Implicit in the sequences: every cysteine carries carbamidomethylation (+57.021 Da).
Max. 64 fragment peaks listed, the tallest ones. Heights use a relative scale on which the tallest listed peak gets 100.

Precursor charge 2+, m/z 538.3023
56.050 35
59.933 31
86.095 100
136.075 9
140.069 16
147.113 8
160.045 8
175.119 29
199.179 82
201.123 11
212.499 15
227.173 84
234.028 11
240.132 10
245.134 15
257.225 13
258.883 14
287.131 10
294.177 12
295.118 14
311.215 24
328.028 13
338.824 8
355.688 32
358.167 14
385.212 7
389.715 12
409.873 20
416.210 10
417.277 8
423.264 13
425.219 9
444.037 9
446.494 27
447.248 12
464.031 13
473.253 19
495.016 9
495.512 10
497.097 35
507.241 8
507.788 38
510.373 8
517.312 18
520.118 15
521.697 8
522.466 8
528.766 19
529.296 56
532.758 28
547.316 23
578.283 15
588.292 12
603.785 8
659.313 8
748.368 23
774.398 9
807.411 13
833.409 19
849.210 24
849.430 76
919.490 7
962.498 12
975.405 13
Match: ILTSDEK(carb)VK (medium, 70%); alternatively ILTSDEKVK(carb) (very low, 20%)
Observed mass: 1074.590 Da
Fragment matches under the best match:
86.095: imm. L/I
227.173: b2
199.179: a2
849.430: y7
529.296: precursor-H2O^2
748.368: y6
473.253: y8-NH3^2
962.498: y8
416.210: y7-H2O^2
425.219: y7^2
659.313: b6
147.113: y1
417.277: y3

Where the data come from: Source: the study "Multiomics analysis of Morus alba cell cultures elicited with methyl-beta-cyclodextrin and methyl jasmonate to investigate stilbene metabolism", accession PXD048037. Sample: Morus alba. The sample: material: suspension culture cells; extract: total protein, phenol extraction, tryptic digest. The proteins had been digested by trypsin. Tandem mass spectra were obtained on 6550 iFunnel Q-TOF LC/MS by means of CID fragmentation.